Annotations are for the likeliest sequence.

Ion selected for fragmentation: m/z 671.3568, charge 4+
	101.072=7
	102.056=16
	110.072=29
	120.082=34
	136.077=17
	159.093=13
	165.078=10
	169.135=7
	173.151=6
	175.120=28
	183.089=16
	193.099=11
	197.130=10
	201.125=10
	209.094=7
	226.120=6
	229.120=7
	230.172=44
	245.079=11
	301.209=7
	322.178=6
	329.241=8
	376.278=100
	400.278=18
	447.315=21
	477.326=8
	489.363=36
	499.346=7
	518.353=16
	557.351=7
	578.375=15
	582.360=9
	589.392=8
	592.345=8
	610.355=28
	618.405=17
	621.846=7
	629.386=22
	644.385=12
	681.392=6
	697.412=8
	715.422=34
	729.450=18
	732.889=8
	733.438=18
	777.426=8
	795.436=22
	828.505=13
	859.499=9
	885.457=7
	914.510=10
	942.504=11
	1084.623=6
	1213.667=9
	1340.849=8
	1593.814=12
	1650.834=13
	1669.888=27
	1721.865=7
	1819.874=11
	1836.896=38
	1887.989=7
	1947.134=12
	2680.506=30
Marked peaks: y1 (376.28), intact tag (230.17), b16 (1836.90), y2 (489.36), b5 (715.42), immonium H (110.07), y4 (733.44), y3 (618.41), immonium E (102.06), b6 (828.51), b14 (1650.83), b13 (1593.81), b4 (644.39), b16-17 (1819.87), b10 (1213.67), b5-18 (697.41), b12^2 (732.89), b1 (329.24), b3 (557.35), b15 (1721.87), b9 (1084.62)
Peptide matches:
#1 (+229.16)-VVESAIANAEHNEGADIDELK(+229.16), 0.99
Mods: a TMT 6/10/11-plex tag on the N-terminus and a TMT 6/10/11-plex tag on K21 | Error: +2.5 ppm | Explained intensity: 44% | Backbone bonds with an ion: 16 of 20 | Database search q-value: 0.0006 | Protein match: Large ribosomal subunit protein uL22 (rplV, Q0K624) | Residues the ladder does not order: V2-E3, A7-A9, H11-N12

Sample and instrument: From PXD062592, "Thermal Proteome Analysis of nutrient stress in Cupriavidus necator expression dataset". Source species: Cupriavidus necator H16. Digestion of the proteins employed trypsin. Instrument used: Q Exactive. Multiply charged fragments may be listed at their singly charged m/z, since the data were charge-deconvoluted.